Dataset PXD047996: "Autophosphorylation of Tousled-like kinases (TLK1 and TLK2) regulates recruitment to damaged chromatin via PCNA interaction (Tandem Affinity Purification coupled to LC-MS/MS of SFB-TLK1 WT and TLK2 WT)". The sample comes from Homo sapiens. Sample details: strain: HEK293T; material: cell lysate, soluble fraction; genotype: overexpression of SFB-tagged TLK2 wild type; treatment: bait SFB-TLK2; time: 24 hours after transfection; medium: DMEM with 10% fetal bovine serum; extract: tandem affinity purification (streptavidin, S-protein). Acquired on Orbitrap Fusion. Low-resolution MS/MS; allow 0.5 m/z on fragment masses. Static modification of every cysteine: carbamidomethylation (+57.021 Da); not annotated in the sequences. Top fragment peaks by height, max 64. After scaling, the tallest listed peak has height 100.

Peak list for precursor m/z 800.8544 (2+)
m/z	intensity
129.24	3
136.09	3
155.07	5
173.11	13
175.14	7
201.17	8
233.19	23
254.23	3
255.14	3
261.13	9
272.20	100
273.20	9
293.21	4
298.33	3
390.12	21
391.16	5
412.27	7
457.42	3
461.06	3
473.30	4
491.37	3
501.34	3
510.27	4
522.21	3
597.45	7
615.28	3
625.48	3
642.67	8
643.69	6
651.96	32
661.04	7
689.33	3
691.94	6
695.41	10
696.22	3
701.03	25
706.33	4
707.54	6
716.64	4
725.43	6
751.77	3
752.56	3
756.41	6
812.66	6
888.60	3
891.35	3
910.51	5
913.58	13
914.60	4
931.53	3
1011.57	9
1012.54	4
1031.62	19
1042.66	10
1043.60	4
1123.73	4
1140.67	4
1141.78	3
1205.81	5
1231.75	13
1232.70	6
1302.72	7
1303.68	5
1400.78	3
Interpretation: AEPYETSQGKGT[+79.9663]PR (0.95)
Modifications: phosphorylation on T12 | Chemical formula: C64H102N19O27P | Mass error: +0.8 ppm | Matched intensity: 62% | Bond coverage: 9 of 13 | From protein: Serine/threonine-protein kinase tousled-like 2 (TLK2, Q86UE8) | Taxon: Homo sapiens | Precursor neutral mass: 1599.694 Da
Marked peaks: 175.14 y1, 272.20 y2, 510.27 y4, 695.41 y6, 910.51 y8, 1011.57 y9, 1140.67 y10, 1400.78 y12, 701.03 y12++, 201.17 b2, 298.33 b3, 254.23 y2-H2O, 412.27 y4-H3PO4, 597.45 y6-H3PO4, 725.43 y7-H3PO4, 913.58 y9-H3PO4, 457.42 y9-H3PO4++, 1042.66 y10-H3PO4, 1205.81 y11-H3PO4, 1302.72 y12-H3PO4, 651.96 y12-H3PO4++, 1231.75 b12-H3PO4, 173.11 a2, 136.09 Imm-Y, 696.22 y6 M+1, 914.60 y9-H3PO4 M+1, 1012.54 y9 M+1, 1043.60 y10-H3PO4 M+1, 1141.78 y10 M+1, 1232.70 b12-H3PO4 M+1